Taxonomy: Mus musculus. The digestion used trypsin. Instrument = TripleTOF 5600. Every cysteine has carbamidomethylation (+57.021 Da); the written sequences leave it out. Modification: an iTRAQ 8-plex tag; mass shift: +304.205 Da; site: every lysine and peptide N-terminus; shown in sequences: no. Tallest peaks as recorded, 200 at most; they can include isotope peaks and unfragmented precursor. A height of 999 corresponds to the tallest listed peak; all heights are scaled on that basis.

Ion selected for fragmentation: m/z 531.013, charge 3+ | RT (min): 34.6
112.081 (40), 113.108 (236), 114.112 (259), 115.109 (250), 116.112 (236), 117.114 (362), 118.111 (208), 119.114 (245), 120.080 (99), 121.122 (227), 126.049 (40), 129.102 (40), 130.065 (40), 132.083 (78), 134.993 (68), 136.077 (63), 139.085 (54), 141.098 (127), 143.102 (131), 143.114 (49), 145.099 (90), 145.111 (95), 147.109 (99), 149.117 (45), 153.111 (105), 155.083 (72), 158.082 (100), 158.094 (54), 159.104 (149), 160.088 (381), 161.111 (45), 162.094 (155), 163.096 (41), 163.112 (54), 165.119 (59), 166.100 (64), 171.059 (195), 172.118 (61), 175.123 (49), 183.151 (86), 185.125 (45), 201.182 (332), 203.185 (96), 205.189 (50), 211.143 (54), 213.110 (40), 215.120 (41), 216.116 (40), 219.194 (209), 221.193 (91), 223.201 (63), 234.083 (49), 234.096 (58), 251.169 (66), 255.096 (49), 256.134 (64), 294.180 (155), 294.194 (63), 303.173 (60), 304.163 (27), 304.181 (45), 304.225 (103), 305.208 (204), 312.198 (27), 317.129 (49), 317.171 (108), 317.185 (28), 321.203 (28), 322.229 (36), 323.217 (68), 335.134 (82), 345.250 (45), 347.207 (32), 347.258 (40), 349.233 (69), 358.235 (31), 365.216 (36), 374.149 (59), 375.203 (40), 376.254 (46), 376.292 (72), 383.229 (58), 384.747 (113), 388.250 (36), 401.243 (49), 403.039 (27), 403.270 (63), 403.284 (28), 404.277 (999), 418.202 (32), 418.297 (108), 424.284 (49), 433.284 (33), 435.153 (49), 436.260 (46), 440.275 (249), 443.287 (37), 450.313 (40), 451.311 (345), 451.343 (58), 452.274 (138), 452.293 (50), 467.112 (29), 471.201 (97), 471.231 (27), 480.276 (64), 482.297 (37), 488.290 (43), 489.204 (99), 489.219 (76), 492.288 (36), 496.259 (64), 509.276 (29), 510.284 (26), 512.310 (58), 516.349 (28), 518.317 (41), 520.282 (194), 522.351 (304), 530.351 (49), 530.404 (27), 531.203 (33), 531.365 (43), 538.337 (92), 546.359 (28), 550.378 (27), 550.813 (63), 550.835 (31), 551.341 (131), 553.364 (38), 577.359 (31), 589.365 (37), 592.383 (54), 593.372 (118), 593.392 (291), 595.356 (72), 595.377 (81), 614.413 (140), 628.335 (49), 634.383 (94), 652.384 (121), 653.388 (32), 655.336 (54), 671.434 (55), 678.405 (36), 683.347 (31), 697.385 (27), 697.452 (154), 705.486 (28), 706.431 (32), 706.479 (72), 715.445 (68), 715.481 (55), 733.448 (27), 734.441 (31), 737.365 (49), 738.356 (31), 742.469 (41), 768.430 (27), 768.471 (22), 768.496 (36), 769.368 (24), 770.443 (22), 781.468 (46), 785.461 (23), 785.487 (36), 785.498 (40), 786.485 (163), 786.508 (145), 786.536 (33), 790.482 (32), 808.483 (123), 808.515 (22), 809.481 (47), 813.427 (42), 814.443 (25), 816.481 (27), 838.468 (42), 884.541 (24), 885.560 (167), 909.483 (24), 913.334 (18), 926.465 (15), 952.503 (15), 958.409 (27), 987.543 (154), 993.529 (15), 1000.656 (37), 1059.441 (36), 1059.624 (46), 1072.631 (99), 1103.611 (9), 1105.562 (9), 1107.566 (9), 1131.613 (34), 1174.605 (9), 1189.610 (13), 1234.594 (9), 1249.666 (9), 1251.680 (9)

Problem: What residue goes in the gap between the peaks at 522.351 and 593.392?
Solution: Spacing 71.041 -> alanine (A), residue mass 71.037.

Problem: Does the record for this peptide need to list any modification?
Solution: No reportable modification.

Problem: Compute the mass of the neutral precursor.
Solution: 1590.017 Da = 3 × (m/z − 1.00728).

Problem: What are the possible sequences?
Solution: VPITAVIAAK
Confidence in the match: 99%
Lower-ranked matches: none close

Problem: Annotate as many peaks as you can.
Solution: 451.311 y1 +K, 522.351 y2 +A, 593.392 y3 +A, 706.479 y4 +I, 403.270 y5^2 +V, 404.277 b1 +V, 614.413 b3 +PI, 786.508 b5 +TA, 885.560 b6 +V, 697.452 b4-H2O, 768.496 b5-H2O, 376.292 a1, 383.229 PITA internal, 482.297 PITAV internal, 595.377 PITAVI internal, 305.208 whole tag, 113.108 reporter ion, 114.112 reporter ion, 115.109 reporter ion, 116.112 reporter ion, 117.114 reporter ion, 118.111 reporter ion, 119.114 reporter ion, 121.122 reporter ion

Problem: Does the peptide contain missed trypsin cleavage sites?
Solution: No missed cleavages.

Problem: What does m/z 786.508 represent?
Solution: Ion b5 is the peak at m/z 786.508: the first 5 residues (VPITA), charge 1+.

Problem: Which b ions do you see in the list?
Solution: b1, b3, b5 and b6.

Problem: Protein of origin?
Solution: Tripeptidyl-peptidase 2 (Tpp2, Q64514), residues 629 to 638.